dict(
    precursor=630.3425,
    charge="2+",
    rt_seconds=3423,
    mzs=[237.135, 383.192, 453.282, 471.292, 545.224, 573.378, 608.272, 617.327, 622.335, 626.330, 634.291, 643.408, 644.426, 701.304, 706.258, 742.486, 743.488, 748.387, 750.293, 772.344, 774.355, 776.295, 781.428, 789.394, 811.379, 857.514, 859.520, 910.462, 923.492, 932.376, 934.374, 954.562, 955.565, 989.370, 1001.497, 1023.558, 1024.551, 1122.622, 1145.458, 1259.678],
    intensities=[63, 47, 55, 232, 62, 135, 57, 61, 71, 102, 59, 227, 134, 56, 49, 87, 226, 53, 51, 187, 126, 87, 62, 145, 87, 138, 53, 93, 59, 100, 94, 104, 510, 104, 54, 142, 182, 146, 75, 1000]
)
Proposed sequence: HVLEFYPNLK
Estimated probability: 99%
Modifications: none
Elemental formula: C61H90N14O15
Monoisotopic mass: 1258.6710 Da
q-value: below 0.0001
Measured neutral mass: 1258.670 Da
Order not fixed by the main ion series: P7-K10
Peak identities: 471.292 y4+, 781.428 y6+, 910.462 y7+, 1023.558 y8+, 1122.622 y9+, 237.135 b2+, 626.330 b5+, 789.394 b6+, 453.282 y4-H2O+, 617.327 y5-NH3+, 1259.678 parent+

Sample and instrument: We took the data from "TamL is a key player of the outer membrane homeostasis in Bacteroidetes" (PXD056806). The sample was taken from Flavobacterium johnsoniae. Sample details: medium: CYE medium. Digested with trypsin. Analysis was carried out on timsTOF Pro.